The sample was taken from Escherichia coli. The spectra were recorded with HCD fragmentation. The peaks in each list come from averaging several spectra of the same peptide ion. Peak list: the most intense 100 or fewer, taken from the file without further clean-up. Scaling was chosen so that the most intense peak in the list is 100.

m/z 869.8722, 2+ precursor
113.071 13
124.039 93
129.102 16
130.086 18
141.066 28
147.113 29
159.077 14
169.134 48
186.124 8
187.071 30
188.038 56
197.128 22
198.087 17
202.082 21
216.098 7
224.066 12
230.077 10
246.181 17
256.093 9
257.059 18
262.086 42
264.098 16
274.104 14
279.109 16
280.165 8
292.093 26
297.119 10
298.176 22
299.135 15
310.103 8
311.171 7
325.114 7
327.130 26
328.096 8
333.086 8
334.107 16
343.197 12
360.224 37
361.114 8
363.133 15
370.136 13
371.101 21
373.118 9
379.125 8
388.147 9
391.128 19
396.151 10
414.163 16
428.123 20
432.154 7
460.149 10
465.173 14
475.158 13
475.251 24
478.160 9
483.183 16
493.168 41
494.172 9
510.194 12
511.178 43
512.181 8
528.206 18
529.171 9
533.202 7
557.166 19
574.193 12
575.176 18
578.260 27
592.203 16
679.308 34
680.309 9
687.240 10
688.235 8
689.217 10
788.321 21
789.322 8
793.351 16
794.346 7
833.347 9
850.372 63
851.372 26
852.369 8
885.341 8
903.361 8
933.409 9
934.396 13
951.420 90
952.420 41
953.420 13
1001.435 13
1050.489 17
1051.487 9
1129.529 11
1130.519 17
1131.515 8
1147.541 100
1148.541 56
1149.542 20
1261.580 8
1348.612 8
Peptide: GM[Oxidation]GESNPVTGNTCDNVK 0.99
Chemical formula: C67H111N21O29S2
Calculated mass: 1737.7298 Da
Share of listed intensity explained: 60%
Organism: Escherichia coli
Order taken from the database: G1-G3
Peak annotations: y1-H2O (129.102), y1-NH3 (130.086), b2-CH4SO (141.066), y1 (147.113), b3-CH4SO (198.087), y2 (246.181), int GES-H2O (256.093), b3 (262.086), int GES (274.104), int PVT-H2O (280.165), int PVT (298.176), int SNP (299.135), int NPV (311.171), b4-CH4SO (327.130), int CDN (333.086), int M[Oxidation]GE (334.107), y3-NH3 (343.197), y3 (360.224), a4 (363.133), b4-H2O (373.118), int GESN (388.147), b4 (391.128), b5-CH4SO (414.163), int CDNV (432.154), b5-H2O (460.149), y4 (475.251), b5 (478.160), b6-CH4SO (528.206), b6-H2O (574.193), b6-NH3 (575.176), y5 (578.260), b6 (592.203), y6 (679.308), y6 isotope (680.309), b8 (788.321), b8 isotope (789.322), y7 (793.351), y7 isotope (794.346), y8-NH3 (833.347), y8 (850.372), y8 isotope (851.372), y8 2nd isotope (852.369), y9-H2O (933.409), y9-NH3 (934.396), y9 (951.420), y9 isotope (952.420), y9 2nd isotope (953.420), y10 (1050.489), y10 isotope (1051.487), y11-H2O (1129.529), y11-NH3 (1130.519), y11-NH3 isotope (1131.515), y11 (1147.541), y11 isotope (1148.541), y11 2nd isotope (1149.542), y12 (1261.580), y13 (1348.612)